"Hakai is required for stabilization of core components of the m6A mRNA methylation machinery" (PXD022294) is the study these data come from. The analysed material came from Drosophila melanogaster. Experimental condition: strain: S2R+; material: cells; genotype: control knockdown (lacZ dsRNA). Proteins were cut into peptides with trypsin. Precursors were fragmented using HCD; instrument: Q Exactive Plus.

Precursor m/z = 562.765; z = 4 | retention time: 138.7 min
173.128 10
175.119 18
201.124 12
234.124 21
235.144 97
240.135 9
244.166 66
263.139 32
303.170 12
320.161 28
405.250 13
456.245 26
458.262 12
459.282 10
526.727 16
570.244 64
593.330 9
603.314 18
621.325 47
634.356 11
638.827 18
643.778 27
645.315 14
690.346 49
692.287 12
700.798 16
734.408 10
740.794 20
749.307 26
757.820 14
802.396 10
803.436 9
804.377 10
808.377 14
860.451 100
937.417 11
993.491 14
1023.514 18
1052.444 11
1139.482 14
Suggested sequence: KLSEYINNFSDEYC[Nethylmaleimide]KNR 99%
Mods: N-ethylmaleimide on C14
Theoretical neutral mass: 2247.0266 Da
Cleavages seen: 11 of 16
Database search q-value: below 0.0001
Precursor neutral mass: 2247.031 Da
Stretches of unproven order: K1-E4, C14-N16
Interpreted peaks: 175.12 -> y1, 645.32 -> y4, 808.38 -> y5, 937.42 -> y6, 1052.44 -> y7, 526.73 -> y7++, 1139.48 -> y8, 570.24 -> y8++, 643.78 -> y9++, 700.80 -> y10++, 757.82 -> y11++, 458.26 -> b4, 621.33 -> b5, 734.41 -> b6, 692.29 -> y10-NH3++, 749.31 -> y11-NH3++, 603.31 -> b5-H2O, 593.33 -> a5